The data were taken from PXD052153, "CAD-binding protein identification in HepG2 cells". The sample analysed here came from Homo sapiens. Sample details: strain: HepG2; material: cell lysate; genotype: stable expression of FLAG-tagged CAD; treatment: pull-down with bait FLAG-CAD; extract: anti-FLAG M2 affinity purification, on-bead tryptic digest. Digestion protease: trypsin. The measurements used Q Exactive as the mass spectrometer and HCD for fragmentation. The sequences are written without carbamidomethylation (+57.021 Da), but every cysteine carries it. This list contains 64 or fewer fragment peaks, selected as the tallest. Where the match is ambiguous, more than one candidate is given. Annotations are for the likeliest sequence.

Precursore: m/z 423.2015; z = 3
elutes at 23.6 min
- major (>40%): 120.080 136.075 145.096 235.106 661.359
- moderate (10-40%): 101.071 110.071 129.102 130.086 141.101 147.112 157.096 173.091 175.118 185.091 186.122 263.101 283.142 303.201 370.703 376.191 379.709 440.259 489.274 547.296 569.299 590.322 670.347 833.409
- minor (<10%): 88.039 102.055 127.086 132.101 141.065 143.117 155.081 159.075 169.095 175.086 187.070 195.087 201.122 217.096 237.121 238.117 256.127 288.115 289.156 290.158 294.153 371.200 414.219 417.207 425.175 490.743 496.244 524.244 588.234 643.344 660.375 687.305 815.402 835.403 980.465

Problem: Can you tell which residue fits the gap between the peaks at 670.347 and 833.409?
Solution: The gap equals 163.062 and corresponds to tyrosine (Y), which has a residue mass of 163.063.

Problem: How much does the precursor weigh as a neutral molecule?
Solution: With 1.00728 as the proton mass, (m/z − 1.00728) × 3 = 1266.583 Da.

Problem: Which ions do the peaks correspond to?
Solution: 147.112: y1, 303.201: y3, 440.259: y4, 569.299: y5, 670.347: y6, 833.409: y7, 417.207: y7^2, 490.743: y8^2, 173.091: b2, 288.115: b3, 129.102: y1-18, 130.086: y1-17, 815.402: y7-18, 155.081: b2-18, 145.096: a2, 157.096: int(GV), 159.075: int(AD-28), 187.070: int(AD), 195.087: int(HG), 235.106: int(DF-28), 263.101: int(DF), 294.153: int(HGV), 425.175: int(TEHG), 88.039: imm D, 102.055: imm E, 110.071: imm H, 120.080: imm F, 136.075: imm Y

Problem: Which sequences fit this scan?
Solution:
1. TADFYTEHGVK - 99%

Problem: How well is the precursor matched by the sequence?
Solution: That is an error of -4.3 ppm, since the calculated m/z is 423.2033.

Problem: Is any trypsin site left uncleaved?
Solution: No site was missed.